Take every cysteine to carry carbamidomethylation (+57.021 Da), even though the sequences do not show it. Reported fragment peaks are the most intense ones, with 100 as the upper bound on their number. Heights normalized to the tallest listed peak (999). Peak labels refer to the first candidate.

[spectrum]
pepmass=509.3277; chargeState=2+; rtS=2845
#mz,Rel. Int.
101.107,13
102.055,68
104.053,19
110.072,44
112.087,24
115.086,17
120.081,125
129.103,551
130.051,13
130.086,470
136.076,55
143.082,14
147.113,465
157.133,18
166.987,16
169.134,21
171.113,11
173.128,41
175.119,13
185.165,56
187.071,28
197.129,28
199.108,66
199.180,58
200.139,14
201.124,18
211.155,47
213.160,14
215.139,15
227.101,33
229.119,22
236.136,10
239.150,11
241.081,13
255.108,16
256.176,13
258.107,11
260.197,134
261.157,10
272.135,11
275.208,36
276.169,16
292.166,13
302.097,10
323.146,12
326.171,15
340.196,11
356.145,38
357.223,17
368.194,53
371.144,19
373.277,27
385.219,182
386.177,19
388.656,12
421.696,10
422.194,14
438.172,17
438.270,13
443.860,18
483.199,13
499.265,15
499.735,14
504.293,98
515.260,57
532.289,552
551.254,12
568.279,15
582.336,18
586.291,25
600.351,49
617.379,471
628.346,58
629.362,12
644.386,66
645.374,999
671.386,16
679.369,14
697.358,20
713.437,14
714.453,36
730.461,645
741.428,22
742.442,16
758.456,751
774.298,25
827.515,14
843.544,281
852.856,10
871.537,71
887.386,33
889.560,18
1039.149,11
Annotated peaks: 147.11 [y1 +K]; 260.20 [y2 +I]; 373.28 [y3 +L]; 256.18 [b2 +RV]; 385.22 [b3 +E]; 532.29 [b4 +F]; 645.37 [b5 +I]; 758.46 [b6 +L]; 871.54 [b7 +I]; 129.10 [y1-H2O]; 130.09 [y1-NH3]; 843.54 [y7-H2O]; 239.15 [b2-NH3]; 368.19 [b3-NH3]; 515.26 [b4-NH3]; 628.35 [b5-NH3]; 741.43 [b6-NH3]; 357.22 [a3]; 504.29 [a4]; 617.38 [a5]; 730.46 [a6]; 201.12 [int. VE-CO]; 229.12 [int. VE]; 101.11 [Imm-K]; 102.06 [Imm-E]; 112.09 [Imm-R-NH3]; 120.08 [Imm-F]
Sequence: RVEFILIK
Confidence: 0.99
Molecular formula: C49H84N12O11; Monoisotopic mass: 1016.6383 Da; Cleavages seen: 6 of 7; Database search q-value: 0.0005; Residues whose order the peaks leave open: R1-V2

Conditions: Sample conditions: material: cell pellet. Protease for the digest: trypsin. Analysis was carried out on Q Exactive.